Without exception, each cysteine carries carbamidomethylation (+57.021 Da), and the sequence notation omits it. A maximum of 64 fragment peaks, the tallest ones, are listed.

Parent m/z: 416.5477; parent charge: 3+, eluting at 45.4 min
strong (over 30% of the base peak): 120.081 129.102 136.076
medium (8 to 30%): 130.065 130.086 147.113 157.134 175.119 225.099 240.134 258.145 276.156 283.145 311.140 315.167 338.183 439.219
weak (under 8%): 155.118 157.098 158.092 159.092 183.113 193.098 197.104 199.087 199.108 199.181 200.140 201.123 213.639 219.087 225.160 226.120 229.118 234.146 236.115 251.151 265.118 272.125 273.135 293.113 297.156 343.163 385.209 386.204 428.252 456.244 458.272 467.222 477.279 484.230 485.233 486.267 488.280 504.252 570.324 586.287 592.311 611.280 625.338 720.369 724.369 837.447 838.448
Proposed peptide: AKDIAYFYEK, 99%
PTMs: none
Molecular formula: C60H86N12O17
Theoretical neutral mass: 1246.6234 Da
Precursor mass error: -1.7 ppm
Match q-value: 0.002
Protein: ornithine decarboxylase (TDE_1109, Q73NP3)
Measured neutral mass: 1246.621 Da
Residues whose order the peaks leave open: A1-K2, A5-Y6
Fragment annotation: 147.113 is y1, 276.156 is y2, 439.219 is y3, 586.287 is y4, 200.140 is b2, 315.167 is b3, 428.252 is b4, 129.102 is y1-H2O, 130.086 is y1-NH3, 258.145 is y2-H2O, 183.113 is b2-NH3, 297.156 is b3-H2O, 201.123 is int DI-CO, 229.118 is int DI, 265.118 is int YE-CO, 283.145 is int YF-CO, 293.113 is int YE, 311.140 is int YF, 120.081 is immonium F, 136.076 is immonium Y

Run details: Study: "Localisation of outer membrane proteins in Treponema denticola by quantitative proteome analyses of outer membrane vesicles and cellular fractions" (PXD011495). Sample origin: Treponema denticola ATCC 35405. Sample conditions: strain: ATCC 35405. Proteins were cut into peptides with trypsin. Fragmentation by HCD; spectra measured on Q Exactive.